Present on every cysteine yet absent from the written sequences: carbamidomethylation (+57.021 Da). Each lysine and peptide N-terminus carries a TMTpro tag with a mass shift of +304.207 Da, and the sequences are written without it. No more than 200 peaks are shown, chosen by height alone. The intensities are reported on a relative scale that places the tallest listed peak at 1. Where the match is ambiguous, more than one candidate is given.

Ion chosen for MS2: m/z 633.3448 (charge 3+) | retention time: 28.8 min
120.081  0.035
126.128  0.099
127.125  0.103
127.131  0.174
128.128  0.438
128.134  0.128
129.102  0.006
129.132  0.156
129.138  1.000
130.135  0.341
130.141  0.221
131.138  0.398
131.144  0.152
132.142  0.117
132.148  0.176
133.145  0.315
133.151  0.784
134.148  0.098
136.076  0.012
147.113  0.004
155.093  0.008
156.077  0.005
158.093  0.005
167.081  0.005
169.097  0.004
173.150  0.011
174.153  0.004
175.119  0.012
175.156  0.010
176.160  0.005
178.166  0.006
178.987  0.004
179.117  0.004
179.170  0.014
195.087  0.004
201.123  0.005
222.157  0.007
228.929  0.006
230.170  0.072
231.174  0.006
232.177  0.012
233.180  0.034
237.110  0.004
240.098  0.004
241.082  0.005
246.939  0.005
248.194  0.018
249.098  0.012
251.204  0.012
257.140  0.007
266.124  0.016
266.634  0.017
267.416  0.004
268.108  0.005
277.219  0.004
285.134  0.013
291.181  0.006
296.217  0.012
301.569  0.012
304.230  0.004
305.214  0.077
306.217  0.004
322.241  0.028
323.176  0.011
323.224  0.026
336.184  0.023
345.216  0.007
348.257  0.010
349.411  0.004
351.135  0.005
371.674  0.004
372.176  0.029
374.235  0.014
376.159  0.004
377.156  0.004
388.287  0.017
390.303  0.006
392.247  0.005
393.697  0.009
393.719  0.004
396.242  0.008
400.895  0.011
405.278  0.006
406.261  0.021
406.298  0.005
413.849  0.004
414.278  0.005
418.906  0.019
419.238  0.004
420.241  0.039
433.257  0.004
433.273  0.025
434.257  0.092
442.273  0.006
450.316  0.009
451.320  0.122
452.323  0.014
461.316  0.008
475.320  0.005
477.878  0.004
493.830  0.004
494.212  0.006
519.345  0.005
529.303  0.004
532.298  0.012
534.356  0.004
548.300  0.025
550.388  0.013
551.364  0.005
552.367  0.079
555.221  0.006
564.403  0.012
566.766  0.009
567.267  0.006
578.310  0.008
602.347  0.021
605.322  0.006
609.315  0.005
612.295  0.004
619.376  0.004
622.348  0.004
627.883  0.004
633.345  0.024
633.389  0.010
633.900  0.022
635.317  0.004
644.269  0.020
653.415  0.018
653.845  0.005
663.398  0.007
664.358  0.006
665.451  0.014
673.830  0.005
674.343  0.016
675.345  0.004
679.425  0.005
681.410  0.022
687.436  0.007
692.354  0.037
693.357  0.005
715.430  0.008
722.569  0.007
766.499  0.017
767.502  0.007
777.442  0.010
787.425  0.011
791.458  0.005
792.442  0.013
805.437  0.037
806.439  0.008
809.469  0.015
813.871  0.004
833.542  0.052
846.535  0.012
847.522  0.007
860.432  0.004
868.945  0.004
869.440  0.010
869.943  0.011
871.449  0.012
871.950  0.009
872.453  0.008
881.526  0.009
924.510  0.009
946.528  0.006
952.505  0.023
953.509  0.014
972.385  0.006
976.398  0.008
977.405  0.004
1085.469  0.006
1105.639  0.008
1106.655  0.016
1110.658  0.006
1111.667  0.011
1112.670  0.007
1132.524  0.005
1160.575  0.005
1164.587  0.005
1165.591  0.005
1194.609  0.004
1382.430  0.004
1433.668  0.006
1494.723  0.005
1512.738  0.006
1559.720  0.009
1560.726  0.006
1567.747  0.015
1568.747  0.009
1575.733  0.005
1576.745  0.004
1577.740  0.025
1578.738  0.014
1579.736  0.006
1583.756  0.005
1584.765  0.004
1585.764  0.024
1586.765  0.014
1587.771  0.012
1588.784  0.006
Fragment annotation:
- y1 +K, 451.32
- y2 +T, 552.37
- y3 +E, 681.41
- y4 +Q, 809.47
- y5 +H, 946.53
- b1 +Q, 433.27
- b2 +D, 548.30
- b3 +G, 605.32
- b4 +S, 692.35
- b5 +L, 805.44
- b6 +F, 952.51
- b8^2+ +HQ, 609.32
- y2-H2O, 534.36
- y3-H2O, 663.40
- y4-H2O, 791.46
- y4-NH3, 792.44
- b4-H2O, 674.34
- b5-H2O, 787.43
- a1, 405.28
- a4, 664.36
- a5, 777.44
- a6, 924.51
- p^3+, 633.35
- Imm-F, 120.08
- cleaved tag, 305.21
- reporter, 126.13
- reporter, 127.13
- reporter, 127.13
- reporter, 128.13
- reporter, 128.13
- reporter, 129.13
- reporter, 129.14
- reporter, 130.14
- reporter, 130.14
- reporter, 131.14
- reporter, 131.14
- reporter, 132.14
- reporter, 132.15
- reporter, 133.15
- reporter, 133.15
- reporter, 134.15
- cleaved tag M+1, 306.22
- y1 M+1, 452.32
- b4-H2O M+1, 675.35
- b4 M+1, 693.36
- b5 M+1, 806.44
- b6 M+1, 953.51
Leading candidate: QDGSLFHQETK
Confidence in the match: very strong
Other contenders: none in contention
Modified residues: only the fixed ones; Calculated mass: 1897.0191 Da; Error: -3.4 ppm; Matched intensity: 77%; Source protein: Kinectin 1 (Ktn1, A0A8I6A4W2)

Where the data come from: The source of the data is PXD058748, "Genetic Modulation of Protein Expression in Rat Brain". This one is from Rattus norvegicus. Experimental condition: material: whole brain. Protein digestion was performed with trypsin. Spectra were acquired by HCD fragmentation; the instrument was Orbitrap Fusion.